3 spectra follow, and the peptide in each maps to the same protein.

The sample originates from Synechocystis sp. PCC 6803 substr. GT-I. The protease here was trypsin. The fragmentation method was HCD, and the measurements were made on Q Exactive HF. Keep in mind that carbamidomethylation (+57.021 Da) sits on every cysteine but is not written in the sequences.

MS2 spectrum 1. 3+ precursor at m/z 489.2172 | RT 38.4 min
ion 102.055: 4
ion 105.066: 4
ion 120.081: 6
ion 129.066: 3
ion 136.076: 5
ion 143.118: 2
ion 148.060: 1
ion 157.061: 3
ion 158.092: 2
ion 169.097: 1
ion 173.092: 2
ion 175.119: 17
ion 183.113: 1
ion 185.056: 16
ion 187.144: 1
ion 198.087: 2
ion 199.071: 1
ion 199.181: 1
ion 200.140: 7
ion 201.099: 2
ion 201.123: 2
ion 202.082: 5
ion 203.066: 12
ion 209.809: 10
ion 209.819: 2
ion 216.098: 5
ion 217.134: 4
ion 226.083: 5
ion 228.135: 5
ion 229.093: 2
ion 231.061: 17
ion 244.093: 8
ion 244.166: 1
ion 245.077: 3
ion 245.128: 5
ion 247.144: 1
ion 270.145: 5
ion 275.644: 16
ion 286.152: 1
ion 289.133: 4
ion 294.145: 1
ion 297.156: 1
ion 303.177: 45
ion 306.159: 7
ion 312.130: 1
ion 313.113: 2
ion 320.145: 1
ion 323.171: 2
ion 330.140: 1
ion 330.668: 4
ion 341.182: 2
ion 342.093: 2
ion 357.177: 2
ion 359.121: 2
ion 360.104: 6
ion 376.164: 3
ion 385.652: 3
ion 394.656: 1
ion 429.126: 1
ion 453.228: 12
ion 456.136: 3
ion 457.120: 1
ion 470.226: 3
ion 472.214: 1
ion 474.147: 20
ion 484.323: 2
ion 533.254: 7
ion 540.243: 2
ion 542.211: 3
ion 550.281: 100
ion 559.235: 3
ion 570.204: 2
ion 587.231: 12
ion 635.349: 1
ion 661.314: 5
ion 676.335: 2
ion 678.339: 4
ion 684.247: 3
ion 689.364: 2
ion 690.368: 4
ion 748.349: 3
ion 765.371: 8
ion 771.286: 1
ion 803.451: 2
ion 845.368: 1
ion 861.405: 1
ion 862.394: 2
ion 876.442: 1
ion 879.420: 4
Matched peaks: 175.12: y1 +R | 306.16: y2 +M | 453.23: y3 +F | 550.28: y4 +P | 275.64: y4++ | 678.34: y5 +Q | 765.37: y6 +S | 879.42: y7 +N | 231.06: b2 +DD | 360.10: b3 +E | 474.15: b4 +N | 587.23: b5 +I | 158.09: y1-NH3 | 289.13: y2-NH3 | 533.25: y4-NH3 | 661.31: y5-NH3 | 748.35: y6-NH3 | 861.41: y7-H2O | 862.39: y7-NH3 | 342.09: b3-H2O | 456.14: b4-H2O | 457.12: b4-NH3 | 570.20: b5-NH3 | 684.25: b6-NH3 | 771.29: b7-NH3 | 203.07: a2 | 559.24: a5 | 198.09: SQ-H2O internal | 200.14: NI-CO internal | 202.08: NS internal | 216.10: SQ internal | 217.13: PF-CO internal | 226.08: EN-H2O internal | 228.14: NI internal | 244.09: EN internal | 245.08: DE internal | 245.13: PF internal | 312.13: NSQ-H2O internal | 330.14: NSQ internal | 357.18: ENI internal | 359.12: DEN internal | 102.06: E immonium | 120.08: F immonium
Leading candidate: DDENINSQPFMR
Est. probability: 99%

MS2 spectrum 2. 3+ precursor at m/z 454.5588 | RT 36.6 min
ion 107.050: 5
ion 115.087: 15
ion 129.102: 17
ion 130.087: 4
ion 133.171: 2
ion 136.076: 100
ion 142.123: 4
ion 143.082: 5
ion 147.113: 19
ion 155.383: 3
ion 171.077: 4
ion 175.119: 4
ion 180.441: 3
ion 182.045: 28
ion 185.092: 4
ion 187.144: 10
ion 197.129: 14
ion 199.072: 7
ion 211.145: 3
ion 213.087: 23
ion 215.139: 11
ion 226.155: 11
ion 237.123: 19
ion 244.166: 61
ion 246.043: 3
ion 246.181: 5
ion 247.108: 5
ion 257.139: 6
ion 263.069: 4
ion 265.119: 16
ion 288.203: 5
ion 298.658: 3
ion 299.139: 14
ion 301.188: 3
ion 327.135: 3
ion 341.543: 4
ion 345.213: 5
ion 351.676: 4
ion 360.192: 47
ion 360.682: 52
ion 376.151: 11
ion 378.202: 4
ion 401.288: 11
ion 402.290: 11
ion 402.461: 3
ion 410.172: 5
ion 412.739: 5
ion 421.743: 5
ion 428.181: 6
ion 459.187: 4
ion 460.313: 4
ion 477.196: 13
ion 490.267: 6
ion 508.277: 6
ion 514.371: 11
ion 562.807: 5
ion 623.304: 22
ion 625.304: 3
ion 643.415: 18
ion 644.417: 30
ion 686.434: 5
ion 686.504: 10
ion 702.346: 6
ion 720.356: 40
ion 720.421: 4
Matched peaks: 147.11: y1 +K | 244.17: y2 +P | 345.21: y3 +T | 508.28: y4 +Y | 623.30: y5 +D | 720.36: y6 +P | 360.68: y6++ | 215.14: b2 +LT | 378.20: b3 +Y | 129.10: y1-H2O | 130.09: y1-NH3 | 226.16: y2-H2O | 490.27: y4-H2O | 702.35: y6-H2O | 351.68: y6-H2O++ | 197.13: b2-H2O | 360.19: b3-H2O | 187.14: a2 | 185.09: PD-CO internal | 213.09: PD internal | 237.12: TY-CO internal | 247.11: TY-H2O internal | 265.12: TY internal | 299.14: YY-CO internal | 327.14: YY internal | 376.15: PDY internal | 410.17: TYY-H2O internal | 428.18: TYY internal | 477.20: YTPD internal | 136.08: Y immonium
Leading candidate: LTYYTPDYTPK
Est. probability: 99%

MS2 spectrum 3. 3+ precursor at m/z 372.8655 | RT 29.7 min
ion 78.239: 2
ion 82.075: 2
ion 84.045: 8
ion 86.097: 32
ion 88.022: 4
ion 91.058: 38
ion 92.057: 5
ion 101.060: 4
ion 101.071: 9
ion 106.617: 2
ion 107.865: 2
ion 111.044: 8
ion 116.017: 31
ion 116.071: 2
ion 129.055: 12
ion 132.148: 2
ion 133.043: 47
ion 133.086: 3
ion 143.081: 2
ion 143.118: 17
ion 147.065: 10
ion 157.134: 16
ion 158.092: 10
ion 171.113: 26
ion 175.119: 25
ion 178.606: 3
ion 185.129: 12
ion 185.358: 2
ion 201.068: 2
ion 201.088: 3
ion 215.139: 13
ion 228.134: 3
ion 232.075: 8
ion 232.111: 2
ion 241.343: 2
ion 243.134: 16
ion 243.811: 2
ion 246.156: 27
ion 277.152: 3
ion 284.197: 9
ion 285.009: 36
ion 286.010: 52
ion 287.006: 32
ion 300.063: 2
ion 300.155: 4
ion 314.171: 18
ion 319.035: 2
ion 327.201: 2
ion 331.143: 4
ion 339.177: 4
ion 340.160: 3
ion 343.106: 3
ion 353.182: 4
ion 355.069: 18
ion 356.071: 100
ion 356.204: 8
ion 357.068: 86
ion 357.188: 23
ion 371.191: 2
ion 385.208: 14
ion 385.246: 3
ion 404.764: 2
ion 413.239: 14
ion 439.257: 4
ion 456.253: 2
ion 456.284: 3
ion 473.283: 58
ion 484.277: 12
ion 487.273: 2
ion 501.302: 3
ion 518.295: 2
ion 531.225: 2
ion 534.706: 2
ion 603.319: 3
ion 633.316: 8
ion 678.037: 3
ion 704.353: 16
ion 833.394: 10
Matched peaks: 175.12: y1 +R | 246.16: y2 +A | 473.28: y4 +VQ | 633.32: y5 +C | 704.35: y6 +A | 833.39: y7 +E | 171.11: b2 +VA | 284.20: b3 +L | 413.24: b4 +E | 484.28: b5 +A | 158.09: y1-NH3 | 356.20: y3-H2O | 357.19: y3-NH3 | 456.25: y4-NH3 | 143.12: a2 | 385.25: a4 | 456.28: a5 | 314.17: ALE internal | 331.14: ACV internal | 385.21: ALEA internal | 84.05: E-H2O immonium | 86.10: L/I immonium | 101.07: Q immonium | 133.04: C(cam) immonium
Leading candidate: VALEACVQAR
Est. probability: 99%

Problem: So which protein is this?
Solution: Ribulose bisphosphate carboxylase large chain (cbbL, P54205).

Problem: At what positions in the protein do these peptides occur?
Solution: LTYYTPDYTPK (17-27), DDENINSQPFMR (197-208), VALEACVQAR (417-426).

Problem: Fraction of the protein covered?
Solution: Covered: 33 of 470 residues = 7%.